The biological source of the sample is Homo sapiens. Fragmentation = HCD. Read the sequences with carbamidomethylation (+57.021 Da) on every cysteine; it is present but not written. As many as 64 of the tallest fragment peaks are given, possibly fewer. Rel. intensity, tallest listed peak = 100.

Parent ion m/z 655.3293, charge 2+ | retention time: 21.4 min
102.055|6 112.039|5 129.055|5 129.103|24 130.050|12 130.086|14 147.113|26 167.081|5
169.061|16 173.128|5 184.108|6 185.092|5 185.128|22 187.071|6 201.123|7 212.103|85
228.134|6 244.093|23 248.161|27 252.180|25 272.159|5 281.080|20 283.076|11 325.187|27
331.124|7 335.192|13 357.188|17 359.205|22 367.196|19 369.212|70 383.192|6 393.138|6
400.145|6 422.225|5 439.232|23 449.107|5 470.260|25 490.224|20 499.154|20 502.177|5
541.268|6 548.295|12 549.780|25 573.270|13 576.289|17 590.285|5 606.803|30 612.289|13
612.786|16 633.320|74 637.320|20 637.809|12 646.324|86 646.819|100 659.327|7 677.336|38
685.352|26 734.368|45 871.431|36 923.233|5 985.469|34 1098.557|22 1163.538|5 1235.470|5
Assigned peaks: y1 +K = 147.113, y2 +T = 248.161, y3 +S = 335.192, y4 +S = 422.225, y6 +PN = 633.320, y7 +T = 734.368, y8 +H = 871.431, y9 +N = 985.469, y10 +L = 1098.557, y10(2+) = 549.780, y11(2+) +N = 606.803, b2 +PN = 212.103, b3 +L = 325.187, b4 +N = 439.232, b5 +H = 576.289, b6 +T = 677.336, b11 = 1163.538, y1-H2O = 129.103, y1-NH3 = 130.086, y10-NH3(2+) = 541.268, b6-H2O = 659.327, b11-H2O(2+) = 573.270, a2 = 184.108, a5 = 548.295, precursor-H2O(2+) = 646.324, precursor-NH3(2+) = 646.819, internal NL = 228.134
Suggested sequence: PNLNHTPNSSTK
Assignment confidence: very high
Mods: none
Elemental formula: C54H88N18O20
Theoretical neutral mass: 1308.6422 Da
Error: +1.4 ppm
Bond coverage: 10 of 11
Protein match: Focal adhesion kinase 1 (PTK2, Q05397)
Protein positions: 8-19
Precursor neutral mass: 1308.644 Da